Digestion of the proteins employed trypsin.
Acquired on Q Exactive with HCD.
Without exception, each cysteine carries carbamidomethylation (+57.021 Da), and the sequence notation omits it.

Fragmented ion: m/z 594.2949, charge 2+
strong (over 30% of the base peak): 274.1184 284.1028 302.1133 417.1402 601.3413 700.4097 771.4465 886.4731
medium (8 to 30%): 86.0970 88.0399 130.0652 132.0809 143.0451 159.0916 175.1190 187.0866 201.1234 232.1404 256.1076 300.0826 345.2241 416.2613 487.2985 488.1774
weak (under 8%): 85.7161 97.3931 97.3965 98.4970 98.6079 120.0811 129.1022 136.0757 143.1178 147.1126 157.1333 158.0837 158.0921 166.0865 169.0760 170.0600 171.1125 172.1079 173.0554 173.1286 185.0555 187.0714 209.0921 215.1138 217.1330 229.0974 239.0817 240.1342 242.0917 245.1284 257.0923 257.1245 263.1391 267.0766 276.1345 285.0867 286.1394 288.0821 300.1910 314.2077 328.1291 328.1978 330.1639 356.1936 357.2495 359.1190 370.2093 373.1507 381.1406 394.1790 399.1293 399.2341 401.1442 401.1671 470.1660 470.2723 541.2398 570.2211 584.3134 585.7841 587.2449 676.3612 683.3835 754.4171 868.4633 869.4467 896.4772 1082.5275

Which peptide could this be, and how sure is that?
DWDAVNAAIGR
Estimated confidence: 0.99
Competing matches: -

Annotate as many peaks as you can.
- L/I immonium, 86.0970
- a1, 88.0399
- int(AV-CO), 143.1178
- y1-NH3, 158.0921
- W immonium, 159.0916
- int(AV), 171.1125
- y1, 175.1190
- int(DA), 187.0714
- y2-NH3, 215.1138
- y2, 232.1404
- int(NAA), 257.1245
- a2, 274.1184
- b2-H2O, 284.1028
- int(DAV), 286.1394
- b2, 302.1133
- y3-NH3, 328.1978
- y3, 345.2241
- int(AVNA), 356.1936
- int(NAAI), 370.2093
- int(WDA), 373.1507
- b3-H2O, 399.1293
- y4-NH3, 399.2341
- y4, 416.2613
- b3, 417.1402
- b4-H2O, 470.1660
- y5-NH3, 470.2723
- y5, 487.2985
- b4, 488.1774
- y6-NH3, 584.3134
- precursor-NH3 2+, 585.7841
- b5, 587.2449
- y6, 601.3413
- y7-NH3, 683.3835
- y7, 700.4097
- y8-NH3, 754.4171
- y8, 771.4465
- y9-H2O, 868.4633
- y9-NH3, 869.4467
- y9, 886.4731

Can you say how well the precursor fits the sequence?
The error is +1.8 ppm, given a calculated m/z of 594.2938.